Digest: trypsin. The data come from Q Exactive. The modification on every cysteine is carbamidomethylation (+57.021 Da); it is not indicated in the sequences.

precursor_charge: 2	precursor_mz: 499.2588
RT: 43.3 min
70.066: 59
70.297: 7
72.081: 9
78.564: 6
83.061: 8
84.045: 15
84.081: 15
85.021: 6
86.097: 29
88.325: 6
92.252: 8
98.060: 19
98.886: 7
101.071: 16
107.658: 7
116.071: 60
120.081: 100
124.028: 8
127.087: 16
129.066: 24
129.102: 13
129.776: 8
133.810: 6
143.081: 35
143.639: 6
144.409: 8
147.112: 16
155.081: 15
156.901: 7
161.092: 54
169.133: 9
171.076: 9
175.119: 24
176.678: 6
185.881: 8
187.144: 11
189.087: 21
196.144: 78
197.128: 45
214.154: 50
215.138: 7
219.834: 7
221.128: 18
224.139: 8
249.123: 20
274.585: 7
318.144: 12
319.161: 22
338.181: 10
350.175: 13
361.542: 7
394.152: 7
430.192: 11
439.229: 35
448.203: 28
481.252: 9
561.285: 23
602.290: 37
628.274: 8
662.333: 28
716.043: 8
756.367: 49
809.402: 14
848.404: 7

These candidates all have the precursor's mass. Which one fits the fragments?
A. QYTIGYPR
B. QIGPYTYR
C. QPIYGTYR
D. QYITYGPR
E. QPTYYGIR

Option: B; peptide: QIGPYTYR. b and y ions matched to peaks: 1 for A, 6 for B, 3 for C, 1 for D and 1 for E.

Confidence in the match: 99%
Fragment matches: 70.066 (immonium P) | 84.045 (immonium Q-NH3) | 86.097 (immonium L/I) | 101.071 (a1) | 175.119 (y1) | 214.154 (a2) | 224.139 (b2-H2O) | 318.144 (int. GPY) | 338.181 (y2) | 350.175 (y5++) | 439.229 (y3) | 602.290 (y4) | 756.367 (y6)
Another precursor seems to contribute: STFTLEGDK [z=2] - 147.112 (y1) | 189.087 (b2) | 319.161 (y3) | 448.203 (y4) | 561.285 (y5) | 662.333 (y6) | 809.402 (y7)